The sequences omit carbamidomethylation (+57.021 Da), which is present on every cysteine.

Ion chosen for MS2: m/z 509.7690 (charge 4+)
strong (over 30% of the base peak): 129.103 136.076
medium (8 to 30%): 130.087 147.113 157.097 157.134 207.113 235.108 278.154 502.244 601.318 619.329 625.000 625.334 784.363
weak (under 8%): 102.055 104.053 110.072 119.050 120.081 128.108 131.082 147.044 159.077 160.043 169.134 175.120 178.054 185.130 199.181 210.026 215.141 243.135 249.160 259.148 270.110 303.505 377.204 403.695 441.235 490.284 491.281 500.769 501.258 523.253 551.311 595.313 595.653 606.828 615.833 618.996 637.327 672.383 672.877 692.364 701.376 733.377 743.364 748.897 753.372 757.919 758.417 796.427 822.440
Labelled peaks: imm. E 102.055 | imm. M 104.053 | y_1-H2O 129.103 | y_1-NH3 130.087 | internal-GT-CO 131.082 | imm. Y 136.076 | y_1 147.113 | internal-GT 159.077 | a_2 207.113 | internal-EI-CO 215.141 | b_2 235.108 | internal-EI 243.135 | y_2 278.154 | y_8^2 491.281 | y_15^3 601.318 | y_16^3 625.000 | y_16^3 iso1 625.334 | y_10^2 637.327 | y_11-H2O^2 692.364 | y_11^2 701.376 | y_12^2 757.919 | y_12^2 iso1 758.417 | y_6 796.427 | y_13^2 822.440
Top candidate: YAGTEIKYEGKEYLIMK [almost certain]
Calculated mass: 2035.0336 Da; Explained intensity: 61%; Bonds covered: 10 of 16; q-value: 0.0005; Neutral mass: 2035.047 Da

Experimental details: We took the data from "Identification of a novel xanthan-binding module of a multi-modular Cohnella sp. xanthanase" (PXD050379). The sample was obtained from Cohnella sp. Culture supernatants in LDS buffer, short NuPAGE run, in-gel trypsin digestion; nanoLC C18 110 min gradient on Q Exactive HF-X, positive DDA HCD; MaxQuant LFQ. The digestion used trypsin. The fragmentation method was HCD.